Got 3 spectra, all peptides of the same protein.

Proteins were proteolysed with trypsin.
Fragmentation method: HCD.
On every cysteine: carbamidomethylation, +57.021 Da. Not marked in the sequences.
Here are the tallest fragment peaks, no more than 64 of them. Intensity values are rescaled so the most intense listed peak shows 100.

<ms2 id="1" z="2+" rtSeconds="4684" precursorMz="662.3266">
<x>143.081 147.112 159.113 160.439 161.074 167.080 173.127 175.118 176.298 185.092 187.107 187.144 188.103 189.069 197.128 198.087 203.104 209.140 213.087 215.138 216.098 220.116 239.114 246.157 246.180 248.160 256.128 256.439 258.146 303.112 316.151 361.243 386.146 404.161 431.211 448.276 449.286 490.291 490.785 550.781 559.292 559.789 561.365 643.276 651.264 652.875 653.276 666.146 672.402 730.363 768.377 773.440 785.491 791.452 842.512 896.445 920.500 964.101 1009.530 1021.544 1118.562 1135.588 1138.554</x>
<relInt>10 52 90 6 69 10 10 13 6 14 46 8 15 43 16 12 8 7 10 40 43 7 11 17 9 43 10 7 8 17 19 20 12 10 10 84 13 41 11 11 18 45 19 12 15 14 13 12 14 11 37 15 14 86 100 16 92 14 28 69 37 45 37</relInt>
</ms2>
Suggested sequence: GMNTEETLSLTK
Match probability: 99%
Explained peaks: 147.11 [y1] | 248.16 [y2] | 361.24 [y3] | 448.28 [y4] | 561.37 [y5] | 791.45 [y7] | 920.50 [y8] | 1021.54 [y9] | 1135.59 [y10] | 189.07 [b2] | 303.11 [b3] | 404.16 [b4] | 773.44 [y7-H2O] | 1118.56 [y10-NH3] | 559.29 [y10-H2O^2] | 559.79 [y10-NH3^2] | 386.15 [b4-H2O] | 161.07 [a2] | 187.14 [internal TL-CO] | 188.10 [internal NT-CO] | 197.13 [internal TL-H2O] | 198.09 [internal NT-H2O] | 215.14 [internal TL] | 216.10 [internal NT] | 431.21 [internal ETLS]

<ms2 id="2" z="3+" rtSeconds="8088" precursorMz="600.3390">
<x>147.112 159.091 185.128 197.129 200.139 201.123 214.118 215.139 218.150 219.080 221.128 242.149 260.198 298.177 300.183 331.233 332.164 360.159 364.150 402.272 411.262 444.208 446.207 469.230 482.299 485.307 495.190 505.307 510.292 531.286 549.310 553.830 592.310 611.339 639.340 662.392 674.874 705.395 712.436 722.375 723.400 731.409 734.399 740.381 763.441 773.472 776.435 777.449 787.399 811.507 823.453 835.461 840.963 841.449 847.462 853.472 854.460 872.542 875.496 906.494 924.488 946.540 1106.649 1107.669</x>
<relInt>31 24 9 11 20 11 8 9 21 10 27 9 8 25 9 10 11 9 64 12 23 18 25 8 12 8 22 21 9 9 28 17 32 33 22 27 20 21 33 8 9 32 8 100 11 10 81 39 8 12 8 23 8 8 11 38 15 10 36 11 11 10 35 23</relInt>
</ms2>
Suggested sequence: TPVLAEELAVNLM(+15.99)AIAK
Match probability: 99%
Explained peaks: 147.11 [y1] | 218.15 [y2] | 331.23 [y3] | 402.27 [y4] | 549.31 [y5] | 662.39 [y6] | 776.44 [y7] | 875.50 [y8] | 946.54 [y9] | 298.18 [b3] | 411.26 [b4] | 482.30 [b5] | 611.34 [b6] | 740.38 [b7] | 853.47 [b8] | 200.14 [y2-H2O] | 201.12 [y2-NH3] | 485.31 [y5-CH4SO] | 712.44 [y7-CH4SO] | 811.51 [y8-CH4SO] | 840.96 [y16-NH3^2] | 722.38 [b7-H2O] | 835.46 [b8-H2O] | 906.49 [b9-H2O] | 185.13 [internal LA] | 197.13 [internal PV] | 214.12 [internal VN] | 219.08 [internal M(+15.99)A] | 332.16 [internal LM(+15.99)A] | 446.21 [internal NLM(+15.99)A] | 510.29 [internal PVLAE] | 639.34 [internal PVLAEE]

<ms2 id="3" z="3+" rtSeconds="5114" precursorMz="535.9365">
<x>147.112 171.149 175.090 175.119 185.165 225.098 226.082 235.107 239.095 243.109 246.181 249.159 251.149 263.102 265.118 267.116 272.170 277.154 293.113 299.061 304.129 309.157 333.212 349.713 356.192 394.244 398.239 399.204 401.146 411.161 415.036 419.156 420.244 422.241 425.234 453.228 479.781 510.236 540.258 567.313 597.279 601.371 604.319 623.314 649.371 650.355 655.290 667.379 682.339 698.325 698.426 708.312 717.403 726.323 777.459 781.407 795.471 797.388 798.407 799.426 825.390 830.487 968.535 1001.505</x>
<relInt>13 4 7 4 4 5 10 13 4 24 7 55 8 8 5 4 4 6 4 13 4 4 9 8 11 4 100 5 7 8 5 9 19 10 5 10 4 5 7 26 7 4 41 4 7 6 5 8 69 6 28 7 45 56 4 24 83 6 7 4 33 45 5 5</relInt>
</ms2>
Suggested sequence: AMLHSGEVVDFSSVK
Match probability: 99%
Explained peaks: 147.11 [y1] | 246.18 [y2] | 333.21 [y3] | 420.24 [y4] | 567.31 [y5] | 682.34 [y6] | 781.41 [y7] | 453.23 [b4] | 540.26 [b5] | 597.28 [b6] | 726.32 [b7] | 825.39 [b8] | 708.31 [b7-H2O] | 175.09 [a2] | 425.23 [a4] | 698.33 [a7] | 411.16 [internal HSGE]
Looks chimeric with: NQLIGQFPR (2+), giving 175.12 [y1] | 243.11 [b2] | 272.17 [y2] | 356.19 [b3] | 604.32 [y5] | 717.40 [y6] | 830.49 [y7]

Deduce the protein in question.
thymidine phosphorylase (B9G79_00445, A0A1Z3N3V4, Bdellovibrio bacteriovorus).

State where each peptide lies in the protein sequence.
GMNTEETLSLTK (51-62), AMLHSGEVVDFSSVK (63-77), TPVLAEELAVNLMAIAK (212-228).

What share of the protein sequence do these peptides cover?
Of 439 residues, they cover 44 (10%).